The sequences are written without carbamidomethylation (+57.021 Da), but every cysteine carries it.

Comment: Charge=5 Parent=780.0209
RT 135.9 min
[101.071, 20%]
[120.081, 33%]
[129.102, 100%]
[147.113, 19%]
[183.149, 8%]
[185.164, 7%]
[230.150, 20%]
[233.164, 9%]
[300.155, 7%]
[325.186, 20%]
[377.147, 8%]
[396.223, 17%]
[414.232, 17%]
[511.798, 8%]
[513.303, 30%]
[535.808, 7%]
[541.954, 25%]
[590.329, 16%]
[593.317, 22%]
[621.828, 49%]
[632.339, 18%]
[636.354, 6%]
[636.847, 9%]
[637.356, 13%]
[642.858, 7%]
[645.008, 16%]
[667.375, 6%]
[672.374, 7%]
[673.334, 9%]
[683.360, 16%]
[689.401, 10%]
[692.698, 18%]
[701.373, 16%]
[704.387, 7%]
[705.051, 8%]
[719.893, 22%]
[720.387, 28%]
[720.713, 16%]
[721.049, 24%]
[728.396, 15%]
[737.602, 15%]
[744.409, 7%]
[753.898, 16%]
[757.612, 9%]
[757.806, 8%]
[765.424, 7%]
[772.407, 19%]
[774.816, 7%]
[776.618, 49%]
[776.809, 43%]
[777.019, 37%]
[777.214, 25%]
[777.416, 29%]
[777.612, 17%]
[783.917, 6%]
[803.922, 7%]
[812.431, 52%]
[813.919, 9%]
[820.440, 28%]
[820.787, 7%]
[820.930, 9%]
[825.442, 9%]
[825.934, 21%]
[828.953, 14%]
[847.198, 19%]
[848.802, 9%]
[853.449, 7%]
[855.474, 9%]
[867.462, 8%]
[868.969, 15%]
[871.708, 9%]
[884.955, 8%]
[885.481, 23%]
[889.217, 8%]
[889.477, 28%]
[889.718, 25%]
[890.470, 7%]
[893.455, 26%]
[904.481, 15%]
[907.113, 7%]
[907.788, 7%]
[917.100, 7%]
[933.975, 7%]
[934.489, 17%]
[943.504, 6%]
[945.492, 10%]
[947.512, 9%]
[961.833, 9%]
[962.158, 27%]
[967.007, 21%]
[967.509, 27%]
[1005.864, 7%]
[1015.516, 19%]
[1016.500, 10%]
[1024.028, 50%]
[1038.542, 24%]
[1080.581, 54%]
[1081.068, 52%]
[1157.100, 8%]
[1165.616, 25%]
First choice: [+42.0106]-ATKAVCVLKGDGPVQGIINFEQKESNGPVKVWGSIK
Conf.: confident, 99%
Other possibilities: none found
Share of listed intensity explained: 56%; Cleavages seen: 21 of 35; From protein: Superoxide dismutase [Cu-Zn] (SOD1, P00441); Organism: Homo sapiens; Neutral mass: 3895.068 Da
Explained peaks:
101.071  immonium Q
120.081  immonium F
129.102  y1-H2O
147.113  y1
230.150  internal-TK
325.186  b3-H2O
396.223  b4-H2O
414.232  b4
513.303  b5
535.808  b10++
541.954  b16+++
590.329  y5
593.317  b11++
621.828  b12++
636.354  y12++
645.008  y17+++
672.374  y6-NH3
673.334  b6
689.401  y6
704.387  b20+++
719.893  b14++
720.713  y19+++
721.049  y19+++ M+1
744.409  a7
772.407  b7
776.618  precursor-NH3^5
777.416  y21+++
783.917  b15++
803.922  b16-NH3++
812.431  b16++
820.440  y15-NH3++
828.953  y15++
867.462  b8-H2O
868.969  b17++
884.955  y16-NH3++
885.481  b8
904.481  y25+++
961.833  b27+++
967.007  y17++
967.509  y17++ M+1
1015.516  y18-NH3++
1024.028  y18++
1080.581  y19++
1157.100  y21-NH3++
1165.616  y21++

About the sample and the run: The specimen is from Homo sapiens. Sample conditions: material: UPS1 protein standard spike-in; dose: 100 fmol UPS1; method: Q Exactive shotgun LC-MS/MS. Digested with trypsin. The method of fragmentation was HCD.